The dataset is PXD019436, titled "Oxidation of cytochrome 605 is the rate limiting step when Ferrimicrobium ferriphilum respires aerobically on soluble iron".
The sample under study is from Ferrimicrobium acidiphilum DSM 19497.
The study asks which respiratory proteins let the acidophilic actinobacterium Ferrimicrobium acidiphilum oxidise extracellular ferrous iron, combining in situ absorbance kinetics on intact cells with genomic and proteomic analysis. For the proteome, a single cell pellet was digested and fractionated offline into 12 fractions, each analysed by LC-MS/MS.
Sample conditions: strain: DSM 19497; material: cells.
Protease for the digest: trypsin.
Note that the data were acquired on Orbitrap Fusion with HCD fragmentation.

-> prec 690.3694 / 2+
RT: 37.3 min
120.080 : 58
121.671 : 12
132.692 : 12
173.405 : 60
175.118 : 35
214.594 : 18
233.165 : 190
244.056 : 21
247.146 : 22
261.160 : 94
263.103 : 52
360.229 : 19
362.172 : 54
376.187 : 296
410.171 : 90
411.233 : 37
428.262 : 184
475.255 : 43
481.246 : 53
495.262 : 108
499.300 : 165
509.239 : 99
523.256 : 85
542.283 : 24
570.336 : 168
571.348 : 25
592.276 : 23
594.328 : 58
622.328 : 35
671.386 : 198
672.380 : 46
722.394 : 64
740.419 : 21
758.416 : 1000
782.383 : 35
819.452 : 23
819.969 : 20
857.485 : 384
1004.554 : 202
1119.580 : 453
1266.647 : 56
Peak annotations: {"175.118": "y1 +R", "428.262": "y4 +PGV", "499.300": "y5 +A", "570.336": "y6 +A", "671.386": "y7 +T", "758.416": "y8 +S", "857.485": "y9 +V", "1004.554": "y10 +F", "1119.580": "y11 +D", "1266.647": "y12 +F", "261.160": "b2 +IF", "376.187": "b3 +D", "523.256": "b4 +F", "622.328": "b5 +V", "411.233": "y4-NH3", "233.165": "a2", "495.262": "a4", "594.328": "a5", "247.146": "int(FV)", "263.103": "int(FD)", "362.172": "int(DFV)", "410.171": "int(FDF)", "509.239": "int(FDFV)", "120.080": "immonium F"}
ID: IFDFVSTAAPGVR - confident, 99%
Chemical formula: C64H98N16O18
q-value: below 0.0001
Source protein: Arsenical pump-driving ATPase (arsA3, A0A0D8FSW4)
Residues: 103-115
Order taken from the database: P10-V12